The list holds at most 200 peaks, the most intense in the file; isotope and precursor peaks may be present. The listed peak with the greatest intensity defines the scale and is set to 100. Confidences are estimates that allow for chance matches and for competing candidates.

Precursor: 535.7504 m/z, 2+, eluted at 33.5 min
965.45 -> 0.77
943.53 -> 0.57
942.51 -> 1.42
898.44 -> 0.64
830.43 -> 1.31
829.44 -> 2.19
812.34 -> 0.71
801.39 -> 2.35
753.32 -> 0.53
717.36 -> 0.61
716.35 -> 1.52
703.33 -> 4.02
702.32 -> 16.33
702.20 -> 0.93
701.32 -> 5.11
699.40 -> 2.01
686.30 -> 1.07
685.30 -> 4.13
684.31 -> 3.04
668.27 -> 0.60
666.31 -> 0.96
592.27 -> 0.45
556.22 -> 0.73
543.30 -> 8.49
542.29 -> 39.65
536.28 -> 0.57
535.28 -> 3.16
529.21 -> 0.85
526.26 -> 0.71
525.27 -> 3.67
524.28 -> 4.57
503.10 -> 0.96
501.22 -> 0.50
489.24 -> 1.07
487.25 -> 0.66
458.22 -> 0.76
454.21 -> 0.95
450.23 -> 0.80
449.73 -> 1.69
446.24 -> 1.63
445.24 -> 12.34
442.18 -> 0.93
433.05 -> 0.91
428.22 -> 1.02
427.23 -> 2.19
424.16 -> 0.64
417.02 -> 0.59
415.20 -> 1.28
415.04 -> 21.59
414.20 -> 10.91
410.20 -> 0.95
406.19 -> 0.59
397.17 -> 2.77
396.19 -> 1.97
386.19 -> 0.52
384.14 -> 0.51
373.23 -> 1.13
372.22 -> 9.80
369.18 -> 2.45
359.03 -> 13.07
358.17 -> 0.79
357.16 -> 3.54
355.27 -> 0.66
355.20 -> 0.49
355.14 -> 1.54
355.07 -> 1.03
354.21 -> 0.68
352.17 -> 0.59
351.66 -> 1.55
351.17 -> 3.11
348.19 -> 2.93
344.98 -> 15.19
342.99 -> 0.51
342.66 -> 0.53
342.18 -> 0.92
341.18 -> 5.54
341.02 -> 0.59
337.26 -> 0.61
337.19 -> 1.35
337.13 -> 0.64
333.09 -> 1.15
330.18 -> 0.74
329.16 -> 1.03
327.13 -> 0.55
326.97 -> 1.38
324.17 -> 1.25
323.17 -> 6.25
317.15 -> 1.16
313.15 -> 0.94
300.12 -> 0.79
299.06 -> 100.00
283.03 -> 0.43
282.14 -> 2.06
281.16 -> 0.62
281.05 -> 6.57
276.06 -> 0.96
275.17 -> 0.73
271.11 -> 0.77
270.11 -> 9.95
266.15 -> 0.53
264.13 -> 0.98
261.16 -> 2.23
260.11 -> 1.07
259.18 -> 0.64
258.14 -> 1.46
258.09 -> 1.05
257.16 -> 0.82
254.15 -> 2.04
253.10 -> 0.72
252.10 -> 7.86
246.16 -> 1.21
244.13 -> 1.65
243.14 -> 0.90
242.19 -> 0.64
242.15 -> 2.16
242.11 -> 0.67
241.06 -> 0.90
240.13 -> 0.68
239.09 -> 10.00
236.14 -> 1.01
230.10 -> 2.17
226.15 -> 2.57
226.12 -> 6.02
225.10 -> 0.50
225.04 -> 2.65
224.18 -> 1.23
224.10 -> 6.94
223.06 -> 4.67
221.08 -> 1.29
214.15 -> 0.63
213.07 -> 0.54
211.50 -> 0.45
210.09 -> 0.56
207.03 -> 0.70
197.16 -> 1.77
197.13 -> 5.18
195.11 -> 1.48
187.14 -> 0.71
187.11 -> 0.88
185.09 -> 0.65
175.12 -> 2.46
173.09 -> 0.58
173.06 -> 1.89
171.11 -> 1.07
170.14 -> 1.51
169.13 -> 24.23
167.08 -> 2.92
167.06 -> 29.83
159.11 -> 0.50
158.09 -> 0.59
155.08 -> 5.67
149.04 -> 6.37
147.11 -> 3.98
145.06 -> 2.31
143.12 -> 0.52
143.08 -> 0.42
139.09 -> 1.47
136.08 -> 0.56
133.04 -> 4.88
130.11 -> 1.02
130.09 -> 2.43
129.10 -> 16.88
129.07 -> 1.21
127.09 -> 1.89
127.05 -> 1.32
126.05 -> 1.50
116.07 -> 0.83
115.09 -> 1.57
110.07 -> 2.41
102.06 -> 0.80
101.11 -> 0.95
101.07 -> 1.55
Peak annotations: 147.11 is y_1 +K, 261.16 is y_2 +N, 348.19 is y_3 +S, 445.24 is y_4 +P, 542.29 is y_5 +P, 702.32 is y_6 +C[+57.0215], 801.39 is y_7 +V, 898.44 is y_8 +P, 449.73 is y_8²⁺, 173.06 is b_2 +DG, 270.11 is b_3 +P, 369.18 is b_4 +V, 529.21 is b_5 +C[+57.0215], 129.10 is y_1-H2O, 130.09 is y_1-NH3, 243.14 is y_2-H2O, 244.13 is y_2-NH3, 330.18 is y_3-H2O, 427.23 is y_4-H2O, 428.22 is y_4-NH3, 524.28 is y_5-H2O, 525.27 is y_5-NH3, 684.31 is y_6-H2O, 685.30 is y_6-NH3, 342.66 is y_6-H2O²⁺, 252.10 is b_3-H2O, 351.17 is b_4-H2O, 145.06 is a_2, 242.11 is a_3, 341.18 is a_4, 254.15 is int GPV, 264.13 is int PPS-H2O, 282.14 is int PPS, 355.14 is int C[+57.0215]PP, 357.16 is int PVC[+57.0215], 396.19 is int PPSN, 442.18 is int C[+57.0215]PPS, 454.21 is int PVC[+57.0215]P, 101.11 is immonium K, 133.04 is immonium C(cam), 130.11 is y_1-H2O M+1, 253.10 is b_3-H2O M+1, 271.11 is b_3 M+1, 342.18 is a_4 M+1, 352.17 is b_4-H2O M+1, 446.24 is y_4 M+1, 450.23 is y_8²⁺ M+1, 543.30 is y_5 M+1, 686.30 is y_6-NH3 M+1, 703.33 is y_6 M+1
Call: DGPVC[+57.0215]PPSNK
Assignment confidence: 0.99
Molecular formula: C44H71N13O16S
Calculated mass: 1069.4862 Da
Explained intensity: 33%
Bond coverage: 8 of 9
Cleavage: one end was not made by the enzyme
Stretches of unproven order: D1-G2

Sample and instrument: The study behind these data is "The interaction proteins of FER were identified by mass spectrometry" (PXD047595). Sample source (organism): Arabidopsis thaliana. Digestion was done with trypsin. Fragmentation by HCD; spectra measured on Q Exactive Plus.